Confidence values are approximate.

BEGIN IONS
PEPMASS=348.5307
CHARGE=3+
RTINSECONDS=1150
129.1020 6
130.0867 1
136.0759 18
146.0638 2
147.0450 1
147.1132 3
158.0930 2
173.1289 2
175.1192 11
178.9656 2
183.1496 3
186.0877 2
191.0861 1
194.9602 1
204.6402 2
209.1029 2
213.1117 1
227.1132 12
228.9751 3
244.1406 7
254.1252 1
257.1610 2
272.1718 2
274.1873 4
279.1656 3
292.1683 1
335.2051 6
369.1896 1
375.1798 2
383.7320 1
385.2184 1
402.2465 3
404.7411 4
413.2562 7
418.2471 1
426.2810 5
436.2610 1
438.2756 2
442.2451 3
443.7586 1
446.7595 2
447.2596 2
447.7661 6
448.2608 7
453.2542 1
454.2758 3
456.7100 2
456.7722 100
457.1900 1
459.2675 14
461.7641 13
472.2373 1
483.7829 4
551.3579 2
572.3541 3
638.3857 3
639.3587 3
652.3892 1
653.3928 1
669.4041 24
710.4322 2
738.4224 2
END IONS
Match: MSRPIGQVR
Conf.: firm
PTMs: none
Molecular formula: C43H78N16O12S
Monoisotopic mass: 1042.5706 Da
Error: -0.3 ppm
Share of listed intensity explained: 65%
Bonds covered: 8 of 8
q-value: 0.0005
Observed mass: 1042.570 Da
Order taken from the database: none
Annotated peaks: y8++ 456.7722 | y6 669.4041 | y4 459.2675 | y1 175.1192 | y7++ 413.2562 | int(SR) 244.1406 | y8-NH3++ 448.2608 | y8-H2O++ 447.7661 | y6++ 335.2051 | y2 274.1873 | y7-NH3++ 404.7411 | y5 572.3541 | y3 402.2465 | y4-NH3 442.2451 | int(SRPI) 454.2758 | b3 375.1798 | y2-NH3 257.1610 | y1-NH3 158.0930 | int(GQ) 186.0877 | a2 191.0861 | y3-NH3 385.2184 | b4 472.2373

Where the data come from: Digest: trypsin. Instrument used: Orbitrap Exploris 480. Fragmentation used: HCD.